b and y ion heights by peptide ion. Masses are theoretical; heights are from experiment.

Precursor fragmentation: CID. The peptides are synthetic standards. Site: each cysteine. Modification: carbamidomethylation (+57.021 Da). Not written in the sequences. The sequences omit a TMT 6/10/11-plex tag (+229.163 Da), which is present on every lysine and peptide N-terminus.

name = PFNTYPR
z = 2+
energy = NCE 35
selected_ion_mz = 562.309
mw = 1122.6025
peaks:
moz=175.119, i=13, ion=y1
moz=272.172, i=29, ion=y2
moz=327.223, i=1, ion=b1
moz=399.201, i=1, ion=y6 2+
moz=435.235, i=12, ion=y3
moz=474.291, i=17, ion=b2
moz=536.283, i=17, ion=y4
moz=588.334, i=20, ion=b3
moz=650.326, i=14, ion=y5
moz=689.382, i=55, ion=b4
moz=797.394, i=15, ion=y6
moz=852.445, i=100, ion=b5
moz=949.498, i=16, ion=b6

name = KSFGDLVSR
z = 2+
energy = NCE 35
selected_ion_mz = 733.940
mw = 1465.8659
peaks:
moz=262.151, i=2, ion=y2
moz=361.219, i=1, ion=y3
moz=439.779, i=3, ion=b4 2+
moz=474.303, i=88, ion=y4
moz=497.292, i=32, ion=b5 2+
moz=553.834, i=18, ion=b6 2+
moz=587.428, i=14, ion=b1
moz=589.330, i=6, ion=y5
moz=603.368, i=20, ion=b7 2+
moz=646.352, i=14, ion=y6
moz=674.460, i=5, ion=b2
moz=793.420, i=6, ion=y7
moz=821.529, i=3, ion=b3
moz=878.550, i=2, ion=b4
moz=880.452, i=13, ion=y8
moz=993.577, i=100, ion=b5
moz=1106.661, i=4, ion=b6
moz=1205.729, i=7, ion=b7
moz=1292.761, i=9, ion=b8

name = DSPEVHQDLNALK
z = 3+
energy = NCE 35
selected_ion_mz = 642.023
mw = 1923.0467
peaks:
moz=345.197, i=8, ion=b1
moz=376.276, i=68, ion=y1
moz=432.229, i=4, ion=b2
moz=447.730, i=40, ion=b6 2+
moz=451.779, i=3, ion=y6 2+
moz=489.360, i=60, ion=y2
moz=511.759, i=55, ion=b7 2+
moz=515.808, i=8, ion=y7 2+
moz=529.282, i=9, ion=b3
moz=560.397, i=68, ion=y3
moz=569.272, i=91, ion=b8 2+
moz=584.338, i=41, ion=y8 2+
moz=625.814, i=100, ion=b9 2+
moz=633.872, i=39, ion=y9 2+
moz=658.325, i=67, ion=b4
moz=674.440, i=84, ion=y4
moz=682.836, i=52, ion=b10 2+
moz=698.393, i=3, ion=y10 2+
moz=718.354, i=73, ion=b11 2+
moz=746.920, i=7, ion=y11 2+
moz=757.393, i=48, ion=b5
moz=774.896, i=28, ion=b12 2+
moz=787.524, i=25, ion=y5
moz=790.436, i=13, ion=y12 2+
moz=894.452, i=24, ion=b6
moz=902.551, i=39, ion=y6
moz=1022.510, i=3, ion=b7
moz=1030.609, i=19, ion=y7

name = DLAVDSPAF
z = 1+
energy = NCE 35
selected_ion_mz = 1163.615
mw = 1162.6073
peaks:
moz=345.197, i=16, ion=b1
moz=458.281, i=39, ion=b2
moz=529.318, i=80, ion=b3
moz=628.387, i=67, ion=b4
moz=743.414, i=55, ion=b5
moz=819.425, i=3, ion=y8
moz=830.446, i=100, ion=b6
moz=927.498, i=16, ion=b7
moz=998.536, i=52, ion=b8